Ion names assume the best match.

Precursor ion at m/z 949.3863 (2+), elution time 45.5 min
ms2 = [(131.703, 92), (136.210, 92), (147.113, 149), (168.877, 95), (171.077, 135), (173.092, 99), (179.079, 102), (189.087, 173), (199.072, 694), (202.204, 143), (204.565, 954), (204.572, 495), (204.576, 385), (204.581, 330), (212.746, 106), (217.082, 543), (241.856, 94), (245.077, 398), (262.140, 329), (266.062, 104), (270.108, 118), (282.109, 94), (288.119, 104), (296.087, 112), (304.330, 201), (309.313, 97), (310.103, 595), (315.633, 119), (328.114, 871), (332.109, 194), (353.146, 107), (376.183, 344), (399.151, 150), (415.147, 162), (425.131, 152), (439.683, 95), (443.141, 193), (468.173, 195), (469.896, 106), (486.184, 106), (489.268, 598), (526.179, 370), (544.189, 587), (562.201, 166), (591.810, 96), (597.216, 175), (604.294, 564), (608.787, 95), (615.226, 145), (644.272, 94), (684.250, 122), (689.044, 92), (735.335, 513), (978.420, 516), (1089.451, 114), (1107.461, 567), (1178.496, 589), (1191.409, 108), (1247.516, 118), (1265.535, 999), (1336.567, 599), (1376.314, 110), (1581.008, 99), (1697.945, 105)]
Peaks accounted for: y1+ 147.11 | TA internal 173.09 | a2+ 189.09 | b2-H2O+ 199.07 | b2+ 217.08 | ED internal 245.08 | y2+ 262.14 | DTA-H2O internal 270.11 | DTA internal 288.12 | b3-H2O+ 328.11 | SED internal 332.11 | y3+ 376.18 | b4-H2O+ 443.14 | y4+ 489.27 | b5-H2O+ 544.19 | b5+ 562.20 | y5+ 604.29 | b6-H2O+ 615.23 | y6+ 735.34 | y8+ 978.42 | y9-H2O+ 1089.45 | y9+ 1107.46 | y10+ 1178.50 | y11-H2O+ 1247.52 | y11+ 1265.54 | y12+ 1336.57
Likeliest peptide: ESEDTASAENEMDLNDK (high, 99%)
Precursor mass error: +2.6 ppm | Matched intensity: 60% | Measured neutral mass: 1896.758 Da | Order not shown by the fragments: E1-S2, E3-T5, N10-E11

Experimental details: Digested with trypsin. Which instrument? Q Exactive.